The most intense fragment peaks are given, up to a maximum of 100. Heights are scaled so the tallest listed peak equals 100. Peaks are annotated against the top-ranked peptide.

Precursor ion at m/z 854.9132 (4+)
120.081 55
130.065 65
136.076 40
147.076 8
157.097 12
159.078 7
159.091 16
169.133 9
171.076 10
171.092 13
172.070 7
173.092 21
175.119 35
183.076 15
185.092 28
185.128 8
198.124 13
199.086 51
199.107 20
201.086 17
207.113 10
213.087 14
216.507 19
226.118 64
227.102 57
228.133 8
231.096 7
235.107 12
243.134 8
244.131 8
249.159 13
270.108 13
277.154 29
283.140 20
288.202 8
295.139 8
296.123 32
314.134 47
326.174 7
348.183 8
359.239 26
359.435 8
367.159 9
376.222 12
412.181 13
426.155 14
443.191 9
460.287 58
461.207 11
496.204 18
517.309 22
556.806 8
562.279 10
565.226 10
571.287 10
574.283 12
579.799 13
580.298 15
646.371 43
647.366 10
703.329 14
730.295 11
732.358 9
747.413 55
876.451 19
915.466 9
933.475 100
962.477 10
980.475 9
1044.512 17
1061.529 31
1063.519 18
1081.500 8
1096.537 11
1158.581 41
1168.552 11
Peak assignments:
175.119  y1
288.202  y2
359.239  y3
460.287  y4
646.371  y5
747.413  y6
876.451  y7
933.475  y8
1061.529  y9
1158.581  y10
579.799  y10++
1096.537  y29+++
201.086  b2
915.466  y8-H2O
1044.512  y9-NH3
571.287  y10-NH3++
183.076  b2-H2O
270.108  b3-H2O
367.159  b4-H2O
496.204  b5-H2O
730.295  b7-H2O
173.092  a2
157.097  internal SP-CO
185.092  internal SP
185.128  internal AI
198.124  internal PQ-CO
199.107  internal TP
207.113  internal SF-CO
213.087  internal ET-H2O
226.118  internal PQ
227.102  internal PE
231.096  internal ET
235.107  internal SF
243.134  internal LE
283.140  internal PQG
296.123  internal SPE-H2O
314.134  internal SPE
412.181  internal PQGE
574.283  internal PESFL
703.329  internal PESFLE
120.081  F immonium
136.076  Y immonium
159.091  W immonium
580.298  y10++ M+1
Ranked matches:
1. EASPESFLETPVYRDTFTTSPQGETWTAIR (confidence 0.90)
Calculated monoisotopic mass: 3415.6208 Da; Precursor error: +0.8 ppm; Intensity explained: 71%; Bond coverage: 12 of 29; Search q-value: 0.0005; Protein: Laccase abr2 (abr2, E9RBR0); Protein positions: 513-542; Order not shown by the fragments: S3-S20

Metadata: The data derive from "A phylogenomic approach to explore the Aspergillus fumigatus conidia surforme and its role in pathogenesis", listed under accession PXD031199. Conditions of this sample: material: conidial surface peptides (trypsin shaving); medium: potato dextrose agar. Proteolysis: trypsin. Instrument = Q Exactive HF.